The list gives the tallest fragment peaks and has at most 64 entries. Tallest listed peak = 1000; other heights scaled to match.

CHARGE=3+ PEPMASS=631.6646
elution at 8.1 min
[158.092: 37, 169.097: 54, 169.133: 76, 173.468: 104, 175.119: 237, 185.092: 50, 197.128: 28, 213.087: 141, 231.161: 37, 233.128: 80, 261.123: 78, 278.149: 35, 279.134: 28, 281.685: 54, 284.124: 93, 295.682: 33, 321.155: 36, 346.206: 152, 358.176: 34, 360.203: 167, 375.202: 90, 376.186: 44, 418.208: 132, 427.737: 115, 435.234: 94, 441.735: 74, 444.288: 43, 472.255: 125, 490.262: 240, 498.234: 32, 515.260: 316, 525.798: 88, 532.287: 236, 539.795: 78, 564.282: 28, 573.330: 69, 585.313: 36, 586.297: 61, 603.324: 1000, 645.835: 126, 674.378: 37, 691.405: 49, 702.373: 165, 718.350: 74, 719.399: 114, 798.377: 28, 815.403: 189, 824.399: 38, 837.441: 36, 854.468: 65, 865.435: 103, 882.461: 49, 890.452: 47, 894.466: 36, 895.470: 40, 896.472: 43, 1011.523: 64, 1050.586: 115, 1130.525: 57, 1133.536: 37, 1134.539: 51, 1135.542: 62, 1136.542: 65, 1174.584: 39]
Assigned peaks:
175.119 → y1 +R
435.234 → y3 +PY
532.287 → y4 +P
603.324 → y5 +A
718.350 → y6 +D
815.403 → y7 +P
1011.523 → y9 +PV
1174.584 → y10 +Y
231.161 → b1++ +[iTRAQ8plex]-R
295.682 → b2++ +E
719.399 → b3 +E
360.203 → b3++
882.461 → b4 +Y
441.735 → b4++
490.262 → b5++ +P
539.795 → b6++ +V
645.835 → b8++ +PD
158.092 → y1-NH3
321.155 → y2-NH3
418.208 → y3-NH3
515.260 → y4-NH3
586.297 → y5-NH3
798.377 → y7-NH3
573.330 → b2-NH3
702.373 → b3-NH3
865.435 → b4-NH3
691.405 → a3
854.468 → a4
169.097 → int. AP
169.133 → int. PV-CO
185.092 → int. PD-CO
197.128 → int. PV
213.087 → int. PD
233.128 → int. YP-CO
261.123 → int. YP
284.124 → int. PDA
358.176 → int. PPY
Candidate: [iTRAQ8plex]-REEYPVPDAPPYR - 99%
Modifications: an iTRAQ 8-plex tag on the N-terminus; Theoretical neutral mass: 1891.9735 Da; Precursor error: -0.8 ppm; Explained intensity: 74%; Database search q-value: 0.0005; Protein match: Eukaryotic translation initiation factor 4B (TIF3, P34167); Residues: 90-102; Taxon: Saccharomyces cerevisiae; Observed mass: 1891.972 Da; Residues the ladder does not order: P11-Y12

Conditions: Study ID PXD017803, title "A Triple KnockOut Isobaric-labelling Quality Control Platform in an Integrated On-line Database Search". Taxon: Saccharomyces cerevisiae. The proteins were cleaved with trypsin. Fragmentation used: HCD.